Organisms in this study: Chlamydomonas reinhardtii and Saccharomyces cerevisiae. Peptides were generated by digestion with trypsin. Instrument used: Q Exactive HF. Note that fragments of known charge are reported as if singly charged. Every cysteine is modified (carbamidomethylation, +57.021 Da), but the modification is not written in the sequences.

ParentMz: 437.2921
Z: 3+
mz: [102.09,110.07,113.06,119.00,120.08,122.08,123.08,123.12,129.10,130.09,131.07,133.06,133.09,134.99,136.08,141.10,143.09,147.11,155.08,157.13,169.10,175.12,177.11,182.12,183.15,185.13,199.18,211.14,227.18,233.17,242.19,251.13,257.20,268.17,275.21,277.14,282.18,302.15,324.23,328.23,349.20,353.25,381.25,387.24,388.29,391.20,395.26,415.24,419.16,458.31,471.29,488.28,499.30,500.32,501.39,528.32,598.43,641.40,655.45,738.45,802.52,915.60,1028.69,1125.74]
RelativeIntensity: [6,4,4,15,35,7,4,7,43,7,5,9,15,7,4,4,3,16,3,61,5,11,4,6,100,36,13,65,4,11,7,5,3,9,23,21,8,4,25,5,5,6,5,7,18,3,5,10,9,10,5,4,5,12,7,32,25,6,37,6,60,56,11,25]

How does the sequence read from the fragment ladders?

The precursor sits at m/z 437.2921 with charge 3+, so the neutral mass is 1308.854 Da.

Start at 19.018 (water plus a proton) and follow the y series from the C-terminus:
y1 147.11: +128.09 = K
y2 275.21: +128.10 = K
y3 388.29: +113.08 = L/I
y5 598.43: +210.14 = a gap consistent with L/I + P
y6 655.45: +57.02 = G
y7 802.52: +147.07 = F
y8 915.60: +113.08 = L/I
y9 1028.69: +113.09 = L/I
y10 1125.74: +97.05 = P
Taking the last y ion from MH+ leaves 184.12 = a gap consistent with A + L/I

From the N-terminus, the b series, with one proton (1.007) as its origin:
b2 185.13: +184.12 = a gap consistent with A + L/I
b3 282.18: +97.05 = P
b4 395.26: +113.08 = L/I

The steps fix {184.12}PLLFG{210.14}LKK, where a mass stands for residues that they leave open. Any L could be I.

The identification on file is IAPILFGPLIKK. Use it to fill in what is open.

184.12 Da is IA, whose residues add up to 184.121.
210.14 Da is PL, whose residues add up to 210.137.
Calculated mass 1308.853 Da; observed 1308.854 Da.

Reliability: firm, 99%
What each peak is: immonium F (120.08) | y1-H2O (129.10) | y1-NH3 (130.09) | internal AP-CO (141.10) | y1 (147.11) | internal GP (155.08) | a2 (157.13) | internal AP (169.10) | internal PI-CO (183.15) | b2 (185.13) | internal IL-CO (199.18) | internal PI (211.14) | internal IL (227.18) | internal IK (242.19) | y2-H2O (257.20) | internal GPL (268.17) | y2 (275.21) | b3 (282.18) | internal FGP (302.15) | internal PIL (324.23) | y6²⁺ (328.23) | internal GPLI (381.25) | y3 (388.29) | b4 (395.26) | internal LFGP (415.24) | y8²⁺ (458.31) | internal PILF (471.29) | internal PILFG (528.32) | y5 (598.43) | y6 (655.45) | y7 (802.52) | y8 (915.60) | y9 (1028.69) | y10 (1125.74)